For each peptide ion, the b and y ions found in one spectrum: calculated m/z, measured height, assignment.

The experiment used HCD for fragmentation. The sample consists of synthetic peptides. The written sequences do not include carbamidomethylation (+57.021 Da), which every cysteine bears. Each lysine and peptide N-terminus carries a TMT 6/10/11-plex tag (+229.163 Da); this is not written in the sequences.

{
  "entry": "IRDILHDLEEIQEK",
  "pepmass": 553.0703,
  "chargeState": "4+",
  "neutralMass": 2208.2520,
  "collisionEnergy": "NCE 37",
  "mz_array": [307.695, 317.192, 326.541, 364.237, 364.884, 376.276, 402.578, 420.779, 445.592, 488.607, 489.308, 505.318, 546.822, 603.364, 614.382, 633.377, 667.885, 727.466, 732.406, 746.461, 788.948, 840.550, 875.504, 977.609, 1092.636],
  "intensity_array": [20, 20, 40, 10, 250, 430, 70, 40, 160, 180, 140, 590, 1000, 280, 60, 420, 630, 10, 890, 40, 60, 40, 10, 10, 10],
  "label": ["b3++", "y3++", "b6+++", "b4++", "b7+++", "y1", "b8+++", "b5++", "b9+++", "b10+++", "b6++", "y2", "b7++", "b8++", "b3", "y3", "b9++", "b4", "b10++", "y4", "b11++", "b5", "y5", "b6", "b7"]
}

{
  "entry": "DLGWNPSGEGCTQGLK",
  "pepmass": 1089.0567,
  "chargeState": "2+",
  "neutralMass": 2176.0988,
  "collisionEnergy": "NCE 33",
  "mz_array": [345.197, 376.276, 458.281, 489.360, 515.303, 546.381, 681.848, 701.382, 775.488, 815.425, 912.478, 935.518, 992.540, 999.510, 1056.531, 1121.582, 1178.604, 1185.574, 1265.636, 1362.688, 1476.731, 1719.832, 1832.916],
  "intensity_array": [1000, 705, 385, 128, 795, 500, 64, 436, 128, 808, 38, 64, 231, 64, 38, 51, 128, 64, 77, 346, 51, 26, 13],
  "label": ["b1", "y1", "b2", "y2", "b3", "y3", "y11++", "b4", "y5", "b5", "b6", "y6", "y7", "b7", "b8", "y8", "y9", "b9", "y10", "y11", "y12", "y14", "y15"]
}

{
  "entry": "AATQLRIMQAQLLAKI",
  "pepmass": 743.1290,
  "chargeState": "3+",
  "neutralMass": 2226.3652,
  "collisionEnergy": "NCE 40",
  "mz_array": [301.207, 372.244, 435.772, 473.292, 489.360, 557.834, 560.397, 601.351, 621.863, 657.382, 714.435, 721.411, 777.953, 786.565, 834.495, 870.014, 914.624, 928.571, 964.090, 985.661, 1114.660, 1244.760],
  "intensity_array": [348, 174, 304, 217, 565, 87, 783, 522, 261, 217, 304, 1000, 739, 261, 478, 348, 130, 87, 87, 174, 87, 43],
  "label": ["b1", "b2", "b6++", "b3", "y2", "b8++", "y3", "b4", "b9++", "b10++", "b5", "b11++", "b12++", "y5", "b13++", "b14++", "y6", "y14++", "y15++", "y7", "b8", "y9"]
}

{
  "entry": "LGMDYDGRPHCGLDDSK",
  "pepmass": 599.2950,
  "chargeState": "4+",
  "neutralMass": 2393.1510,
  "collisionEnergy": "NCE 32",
  "mz_array": [343.254, 376.276, 400.276, 432.237, 457.894, 463.308, 490.916, 511.238, 512.253, 530.245, 531.316, 567.939, 569.282, 578.335, 580.782, 606.282, 617.808, 644.624, 646.343, 673.635, 686.337, 693.362, 735.870, 766.353, 793.383, 794.864, 806.446, 809.406, 851.406, 863.467, 874.915, 908.919, 924.433, 932.428, 966.432, 1023.498],
  "intensity_array": [70, 540, 120, 30, 90, 770, 220, 180, 110, 550, 150, 90, 240, 920, 20, 520, 70, 290, 680, 60, 840, 1000, 180, 80, 220, 450, 140, 70, 110, 190, 60, 80, 340, 50, 50, 40],
  "label": ["b1", "y1", "b2", "y6++", "b10+++", "y2", "y11+++", "b11+++", "y7++", "b12+++", "b3", "b13+++", "b8++", "y3", "y8++", "b14+++", "b9++", "b15+++", "b4", "b16+++", "b10++", "y4", "y11++", "b11++", "y12++", "b12++", "y5", "b5", "b13++", "y6", "y13++", "b14++", "b6", "y14++", "b15++", "y7"]
}